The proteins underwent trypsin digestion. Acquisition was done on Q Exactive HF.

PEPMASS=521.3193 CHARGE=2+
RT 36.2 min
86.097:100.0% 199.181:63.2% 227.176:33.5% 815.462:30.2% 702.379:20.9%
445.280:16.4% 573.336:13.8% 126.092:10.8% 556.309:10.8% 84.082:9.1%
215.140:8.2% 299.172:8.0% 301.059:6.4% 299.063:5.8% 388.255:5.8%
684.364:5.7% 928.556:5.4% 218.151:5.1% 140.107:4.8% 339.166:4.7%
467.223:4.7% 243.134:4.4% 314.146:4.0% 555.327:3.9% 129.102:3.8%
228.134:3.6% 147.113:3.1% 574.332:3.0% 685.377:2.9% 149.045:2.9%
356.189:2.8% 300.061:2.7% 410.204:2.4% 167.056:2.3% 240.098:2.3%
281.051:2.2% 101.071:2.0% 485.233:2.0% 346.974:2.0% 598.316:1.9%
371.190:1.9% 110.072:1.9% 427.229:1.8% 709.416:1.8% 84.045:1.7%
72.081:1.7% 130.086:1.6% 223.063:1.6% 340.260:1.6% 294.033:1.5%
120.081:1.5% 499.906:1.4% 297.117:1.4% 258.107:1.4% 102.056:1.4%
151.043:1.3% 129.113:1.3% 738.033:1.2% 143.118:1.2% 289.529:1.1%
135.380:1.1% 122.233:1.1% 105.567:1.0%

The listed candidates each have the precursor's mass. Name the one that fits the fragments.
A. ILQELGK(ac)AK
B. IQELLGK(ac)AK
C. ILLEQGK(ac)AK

It's C: ILLEQGK(ac)AK. Matched fragment ions of the b and y series: 7 for A, 6 for B and 10 for C.

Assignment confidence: 99%
Matched peaks: 84.05 is Imm-E-H2O | 84.08 is Imm-K-NH3 | 86.10 is Imm-L/I | 101.07 is Imm-Q | 102.06 is Imm-E | 126.09 is Imm-K(ac)-NH3 | 129.10 is y1-H2O | 130.09 is y1-NH3 | 143.12 is Imm-K(ac) | 147.11 is y1 | 199.18 is a2 | 215.14 is int(LE-CO) | 218.15 is y2 | 227.18 is b2 | 228.13 is int(GK(ac)) | 240.10 is int(EQ-H2O) | 243.13 is int(LE) | 258.11 is int(EQ) | 299.17 is int(GK(ac)A) | 340.26 is b3 | 371.19 is int(LEQ) | 388.26 is y3 | 427.23 is int(QGK(ac)A) | 445.28 is y4 | 485.23 is int(EQGK(ac)) | 556.31 is y5-NH3 | 573.34 is y5 | 684.36 is y6-H2O | 702.38 is y6 | 815.46 is y7 | 928.56 is y8